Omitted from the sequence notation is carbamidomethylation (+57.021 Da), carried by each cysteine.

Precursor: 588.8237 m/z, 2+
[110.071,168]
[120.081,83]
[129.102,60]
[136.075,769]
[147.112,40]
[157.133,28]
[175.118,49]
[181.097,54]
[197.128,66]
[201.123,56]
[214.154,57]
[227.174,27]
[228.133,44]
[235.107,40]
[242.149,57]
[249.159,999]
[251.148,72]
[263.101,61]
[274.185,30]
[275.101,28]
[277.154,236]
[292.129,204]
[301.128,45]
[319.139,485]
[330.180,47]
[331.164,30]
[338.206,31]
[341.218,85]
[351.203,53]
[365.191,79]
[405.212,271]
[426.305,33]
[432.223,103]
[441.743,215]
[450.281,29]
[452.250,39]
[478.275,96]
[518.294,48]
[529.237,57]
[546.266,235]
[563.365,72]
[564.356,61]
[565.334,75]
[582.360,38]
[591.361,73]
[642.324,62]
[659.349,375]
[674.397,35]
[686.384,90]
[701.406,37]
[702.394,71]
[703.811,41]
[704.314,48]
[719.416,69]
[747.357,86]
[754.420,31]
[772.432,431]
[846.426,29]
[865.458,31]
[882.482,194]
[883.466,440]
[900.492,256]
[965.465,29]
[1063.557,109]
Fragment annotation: 319.139: y2 +HY, 432.223: y3 +L, 546.266: y4 +N, 659.349: y5 +L, 330.180: y5(2+), 772.432: y6 +L, 900.492: y7 +Q, 1063.557: y8 +Y, 277.154: b2 +LY, 405.212: b3 +Q, 518.294: b4 +L, 301.128: y2-18, 529.237: y4-17, 642.324: y5-17, 883.466: y7-17, 249.159: a2, 214.154: internal-QL-28, 227.174: internal-LL, 228.133: internal-LN, 242.149: internal-QL, 251.148: internal-LH, 292.129: internal-YQ, 341.218: internal-LLN, 365.191: internal-NLH, 478.275: internal-LNLH, 110.071: H immonium, 136.075: Y immonium
Candidate sequences:
1) LYQLLNLHY (0.99)
Modified residues: none
Explained intensity: 73%
Cleavages seen: 7 of 8
Organism: Homo sapiens
Order taken from the database: H8-Y9

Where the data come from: Sample species: Homo sapiens. Fragmentation was carried out by HCD.